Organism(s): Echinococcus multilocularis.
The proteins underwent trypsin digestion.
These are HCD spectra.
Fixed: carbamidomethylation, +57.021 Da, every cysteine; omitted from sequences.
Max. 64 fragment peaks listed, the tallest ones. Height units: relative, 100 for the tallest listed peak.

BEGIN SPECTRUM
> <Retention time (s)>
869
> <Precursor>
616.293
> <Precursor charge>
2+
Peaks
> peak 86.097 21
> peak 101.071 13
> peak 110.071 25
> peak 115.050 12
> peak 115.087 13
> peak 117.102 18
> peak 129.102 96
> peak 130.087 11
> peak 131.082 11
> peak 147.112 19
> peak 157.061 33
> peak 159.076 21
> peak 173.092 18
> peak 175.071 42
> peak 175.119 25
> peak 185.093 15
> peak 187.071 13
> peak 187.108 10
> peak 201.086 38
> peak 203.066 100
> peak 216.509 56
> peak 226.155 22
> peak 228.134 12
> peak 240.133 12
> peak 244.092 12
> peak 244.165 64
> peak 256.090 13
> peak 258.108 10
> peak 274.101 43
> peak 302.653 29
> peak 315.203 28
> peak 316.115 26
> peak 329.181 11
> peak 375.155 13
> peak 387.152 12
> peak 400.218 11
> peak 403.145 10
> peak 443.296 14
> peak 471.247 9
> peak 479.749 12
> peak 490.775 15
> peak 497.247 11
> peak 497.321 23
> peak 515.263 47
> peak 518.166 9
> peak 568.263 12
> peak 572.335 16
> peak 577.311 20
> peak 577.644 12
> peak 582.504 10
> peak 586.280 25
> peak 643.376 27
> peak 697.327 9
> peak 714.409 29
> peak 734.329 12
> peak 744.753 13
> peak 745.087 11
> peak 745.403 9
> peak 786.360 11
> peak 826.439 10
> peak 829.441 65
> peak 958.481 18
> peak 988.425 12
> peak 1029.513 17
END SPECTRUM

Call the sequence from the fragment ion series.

Precursor: m/z 616.293; charge: 2+; neutral mass: 1230.571 Da.

y series (read from the C-terminus; start 19.018, water plus a proton):
y1 147.112: +128.094 = K
y2 244.165: +97.053 = P
y3 315.203: +71.038 = A
y4 443.296: +128.093 = K
y5 572.335: +129.039 = E
y6 643.376: +71.041 = A
y7 714.409: +71.033 = A
y8 829.441: +115.032 = D
y9 958.481: +129.040 = E
y10 1029.513: +71.032 = A
Final y -> MH+: 202.07 = possibly A + M, or D + S

b ions read from the N-terminal end; the starting point is a proton (1.007):
b2 203.066: +202.059 = possibly A + M, or D + S
b3 274.101: +71.035 = A
b4 403.145: +129.044 = E
b5 518.166: +115.021 = D
b 988.425: +470.259 = unidentified residues
Whole peptide (MH+, less water) minus the last b ion: 225.14 = possibly K + P

What the steps support is [202.059 Da]AEDAAEKAPK; they leave the rest open.

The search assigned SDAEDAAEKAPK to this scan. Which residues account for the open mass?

202.059 = SD (calculated 202.059)
Whole peptide: calculated 1230.573 Da, measured 1230.571.

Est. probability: 99%
Fragment annotation: 129.102 = y1-H2O | 130.087 = y1-NH3 | 147.112 = y1 | 159.076 = internal DA-CO | 173.092 = internal AE-CO | 175.071 = a2 | 187.071 = internal DA | 201.086 = internal AE | 203.066 = b2 | 226.155 = y2-H2O | 244.165 = y2 | 256.090 = b3-H2O | 258.108 = internal DAA | 274.101 = b3 | 315.203 = y3 | 316.115 = internal DAE | 329.181 = internal AEK | 387.152 = internal AEDA | 400.218 = internal AAEK | 403.145 = b4 | 443.296 = y4 | 479.749 = y9²⁺ | 515.263 = y10²⁺ | 518.166 = b5 | 572.335 = y5 | 643.376 = y6 | 714.409 = y7 | 829.441 = y8 | 958.481 = y9 | 988.425 = b10 | 1029.513 = y10